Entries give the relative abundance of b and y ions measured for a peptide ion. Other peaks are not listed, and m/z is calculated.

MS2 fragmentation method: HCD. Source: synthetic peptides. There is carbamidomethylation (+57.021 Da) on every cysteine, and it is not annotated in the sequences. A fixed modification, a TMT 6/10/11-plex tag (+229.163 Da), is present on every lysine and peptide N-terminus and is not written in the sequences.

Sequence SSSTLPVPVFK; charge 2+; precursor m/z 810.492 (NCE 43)
317.202; 0.210 b1
376.276; 0.400 y1
404.234; 0.190 b2
491.266; 0.380 b3
523.344; 0.540 y2
592.314; 0.770 b4
622.413; 0.070 y3
705.398; 0.680 b5
719.465; 1.000 y4
802.451; 0.150 b6
818.534; 0.060 y5
901.519; 0.210 b7
915.586; 0.170 y6
998.572; 0.010 b8
1028.671; 0.020 y7
1097.640; 0.020 b9

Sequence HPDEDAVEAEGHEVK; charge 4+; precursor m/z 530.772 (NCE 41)
184.118; 0.060 b1²⁺
232.645; 0.020 b2²⁺
290.158; 0.500 b3²⁺
354.679; 0.130 b4²⁺
367.229; 1.000 b1
371.226; 0.180 y4²⁺
376.276; 0.470 y1
399.737; 0.120 y5²⁺
412.193; 0.730 b5²⁺
447.711; 0.250 b6²⁺
464.258; 0.050 y6²⁺
475.344; 0.550 y2
497.246; 0.030 b7²⁺
499.777; 0.120 y7²⁺
561.767; 0.030 b8²⁺
564.298; 0.110 y8²⁺
579.309; 0.120 b3
604.387; 0.600 y3
613.833; 0.040 y9²⁺
649.351; 0.040 y10²⁺
706.865; 0.010 y11²⁺
708.351; 0.040 b4
741.446; 0.100 y4
798.467; 0.160 y5
823.378; 0.200 b5
894.415; 0.150 b6
927.510; 0.060 y6
993.484; 0.030 b7
998.547; 0.050 y7
1127.589; 0.040 y8

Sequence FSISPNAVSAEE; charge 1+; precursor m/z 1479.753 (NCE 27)
377.239; 0.070 b1
464.271; 0.070 b2
577.355; 0.260 b3
664.387; 0.590 b4
816.373; 0.200 y8
875.482; 0.190 b6
903.405; 0.120 y9
946.520; 0.430 b7
1045.588; 1.000 b8
1103.521; 0.050 y11
1132.620; 0.300 b9
1203.657; 0.300 b10
1332.700; 0.490 b11

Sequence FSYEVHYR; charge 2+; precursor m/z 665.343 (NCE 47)
175.119; 0.880 y1
338.182; 0.270 y2
377.239; 0.310 b1
464.271; 0.420 b2
475.241; 0.110 y3
574.310; 0.190 y4
627.334; 0.420 b3
756.377; 1.000 b4
855.445; 0.130 b5
953.448; 0.040 y7

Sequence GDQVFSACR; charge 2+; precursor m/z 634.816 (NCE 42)
175.119; 0.890 y1
287.192; 0.130 b1
335.150; 0.130 y2
402.219; 0.990 b2
406.187; 0.120 y3
493.219; 0.160 y4
530.277; 1.000 b3
629.346; 0.760 b4
640.287; 0.190 y5
739.356; 0.090 y6
776.414; 0.260 b5
863.446; 0.210 b6
867.414; 0.410 y7
934.483; 0.060 b7
982.441; 0.040 y8